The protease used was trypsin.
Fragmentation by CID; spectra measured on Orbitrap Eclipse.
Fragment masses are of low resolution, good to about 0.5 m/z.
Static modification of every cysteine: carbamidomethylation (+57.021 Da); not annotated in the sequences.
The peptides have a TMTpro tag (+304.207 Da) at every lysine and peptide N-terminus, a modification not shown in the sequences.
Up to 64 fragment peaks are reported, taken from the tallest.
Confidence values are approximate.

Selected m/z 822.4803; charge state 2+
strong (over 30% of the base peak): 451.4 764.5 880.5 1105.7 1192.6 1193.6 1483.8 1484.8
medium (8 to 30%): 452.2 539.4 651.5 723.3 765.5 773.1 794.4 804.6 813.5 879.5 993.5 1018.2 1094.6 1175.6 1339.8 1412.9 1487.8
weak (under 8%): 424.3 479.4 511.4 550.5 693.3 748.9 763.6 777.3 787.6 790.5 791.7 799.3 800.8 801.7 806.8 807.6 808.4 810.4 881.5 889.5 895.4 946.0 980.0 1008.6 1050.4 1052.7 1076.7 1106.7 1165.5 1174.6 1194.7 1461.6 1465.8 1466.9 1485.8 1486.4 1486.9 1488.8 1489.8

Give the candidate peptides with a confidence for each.
FSPEDLTVK
Confidence: almost certain

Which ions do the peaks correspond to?
424.3 a1
451.4 y1
511.4 a2
539.4 b2
550.5 y2
651.5 y3
764.5 y4
765.5 y4 isotope
813.5 prec-18^2+
879.5 y5
880.5 b5
881.5 b5 isotope
993.5 b6
1008.6 y6
1076.7 b7-18
1094.6 b7
1105.7 y7
1106.7 y7 isotope
1175.6 b8-18
1192.6 y8

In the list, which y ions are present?
y1, y2, y3, y4, y5, y6, y7 and y8.